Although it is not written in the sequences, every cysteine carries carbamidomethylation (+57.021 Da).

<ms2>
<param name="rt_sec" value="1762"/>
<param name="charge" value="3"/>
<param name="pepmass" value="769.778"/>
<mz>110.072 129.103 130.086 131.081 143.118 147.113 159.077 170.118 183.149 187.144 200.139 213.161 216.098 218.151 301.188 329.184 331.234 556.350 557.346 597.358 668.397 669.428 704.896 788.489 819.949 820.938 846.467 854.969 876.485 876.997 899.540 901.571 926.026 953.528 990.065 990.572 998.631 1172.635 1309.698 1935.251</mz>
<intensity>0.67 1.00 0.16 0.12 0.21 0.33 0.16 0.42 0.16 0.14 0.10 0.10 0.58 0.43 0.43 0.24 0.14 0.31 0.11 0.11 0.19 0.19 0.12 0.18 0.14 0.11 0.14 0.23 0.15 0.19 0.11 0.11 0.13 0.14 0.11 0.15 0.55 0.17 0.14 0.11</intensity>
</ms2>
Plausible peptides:
1. SAGIKVIMVTGDHPITAK(+86.04)AIAK	highly likely, 90%
PTMs: hydroxyisobutyrylation on K18; Molecular formula: C103H179N27O30S; Calculated monoisotopic mass: 2306.3032 Da; Matched intensity: 82%; Measured neutral mass: 2306.312 Da; Residues the ladder does not order: S1-A2, M8-V9, T10-D12, T16-A17
Fragment assignments:
- 129.103: y1-H2O
- 110.072: immonium H
- 216.098: b3
- 998.631: y9
- 218.151: y2
- 301.188: a4
- 147.113: y1
- 556.350: b6
- 329.184: b4
- 668.397: PITAK(+86.04)A internal
- 669.428: b7
- 788.489: y7
- 1172.635: b12
- 159.077: b2
- 130.086: y1-NH3
- 876.485: y16²⁺
- 990.572: y18²⁺+i
- 953.528: b18²⁺
- 819.949: y15²⁺
- 846.467: b17²⁺
- 331.234: y3
- 1309.698: b13
- 926.026: y17²⁺
- 704.896: y13²⁺
- 131.081: a2
- 901.571: y8
- 597.358: PITAK(+86.04) internal
- 899.540: b9
- 990.065: y18²⁺
- 200.139: y2-H2O
- 213.161: VI internal

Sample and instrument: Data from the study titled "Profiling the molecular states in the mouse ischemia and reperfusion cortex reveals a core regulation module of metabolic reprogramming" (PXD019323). organism=Mus musculus. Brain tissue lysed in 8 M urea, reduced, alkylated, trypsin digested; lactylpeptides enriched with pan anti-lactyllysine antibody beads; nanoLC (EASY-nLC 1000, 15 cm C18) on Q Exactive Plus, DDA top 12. Proteins were subjected to digestion with trypsin. Setup: Q Exactive Plus, HCD.